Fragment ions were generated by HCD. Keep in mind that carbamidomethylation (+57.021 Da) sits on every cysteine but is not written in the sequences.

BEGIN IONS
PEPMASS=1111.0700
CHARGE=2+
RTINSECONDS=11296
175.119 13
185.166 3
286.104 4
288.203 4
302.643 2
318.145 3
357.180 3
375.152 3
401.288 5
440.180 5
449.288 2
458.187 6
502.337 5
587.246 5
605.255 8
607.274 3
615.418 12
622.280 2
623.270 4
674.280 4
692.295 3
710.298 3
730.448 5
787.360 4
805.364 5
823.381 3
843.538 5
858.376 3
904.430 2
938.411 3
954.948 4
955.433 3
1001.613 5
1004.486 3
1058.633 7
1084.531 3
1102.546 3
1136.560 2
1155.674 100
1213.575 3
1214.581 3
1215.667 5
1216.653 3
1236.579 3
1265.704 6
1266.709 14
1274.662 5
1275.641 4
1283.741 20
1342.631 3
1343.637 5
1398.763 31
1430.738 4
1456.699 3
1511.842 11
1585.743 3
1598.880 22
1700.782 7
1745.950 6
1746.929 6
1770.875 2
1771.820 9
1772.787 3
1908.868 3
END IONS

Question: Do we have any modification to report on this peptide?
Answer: None to report.

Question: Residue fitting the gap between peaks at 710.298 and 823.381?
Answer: Difference 113.083, in line with leucine or isoleucine (L/I) (residue mass 113.084).

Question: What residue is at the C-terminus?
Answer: That is arginine (R).

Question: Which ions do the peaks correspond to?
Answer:
* 175.119 = y1
* 288.203 = y2
* 357.180 = internal LDQ
* 375.152 = b4
* 401.288 = y3
* 458.187 = b5-H2O
* 502.337 = y4
* 605.255 = b6-H2O
* 615.418 = y5
* 623.270 = b6
* 692.295 = b7-H2O
* 710.298 = b7
* 730.448 = y6
* 805.364 = b8-H2O
* 823.381 = b8
* 843.538 = y7
* 938.411 = b9
* 1001.613 = y9
* 1058.633 = y10
* 1155.674 = y11
* 1266.709 = y12-NH3
* 1283.741 = y12
* 1398.763 = y13
* 1511.842 = y14
* 1598.880 = y15
* 1745.950 = y16

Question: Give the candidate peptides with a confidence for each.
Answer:
1. ATDSTFSLDQPGGTLDLTLIR (0.99)